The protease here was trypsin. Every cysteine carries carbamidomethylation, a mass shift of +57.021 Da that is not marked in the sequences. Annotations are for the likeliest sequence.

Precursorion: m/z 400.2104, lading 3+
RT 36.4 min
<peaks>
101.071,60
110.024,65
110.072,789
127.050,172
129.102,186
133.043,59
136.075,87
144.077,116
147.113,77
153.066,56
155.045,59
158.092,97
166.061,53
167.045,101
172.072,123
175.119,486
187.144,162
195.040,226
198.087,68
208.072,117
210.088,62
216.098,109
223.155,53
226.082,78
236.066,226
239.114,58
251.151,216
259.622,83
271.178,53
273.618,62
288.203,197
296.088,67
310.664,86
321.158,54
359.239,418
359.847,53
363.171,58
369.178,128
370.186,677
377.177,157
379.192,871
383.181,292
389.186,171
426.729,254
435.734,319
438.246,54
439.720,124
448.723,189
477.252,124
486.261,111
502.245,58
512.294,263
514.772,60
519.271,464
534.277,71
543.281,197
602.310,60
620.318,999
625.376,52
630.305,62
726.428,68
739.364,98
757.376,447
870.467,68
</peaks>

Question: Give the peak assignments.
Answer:
  175.119 y1 +R
  512.294 y4 +ISH
  625.376 y5 +I
  726.428 y6 +T
  216.098 b2 +TN
  158.092 y1-NH3
  198.087 b2-H2O
  101.071 Imm-Q
  110.072 Imm-H

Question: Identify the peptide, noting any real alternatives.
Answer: TNQETIISHR
Confidence: 99%
Close rivals: n/a
Likely co-fragmented peptide: NGGTLHTCALR/3 at m/z 400.54, with b2 172.072, y2 288.203, y3 359.239, y4 519.271, y5 620.318, y6 757.376, y7 870.467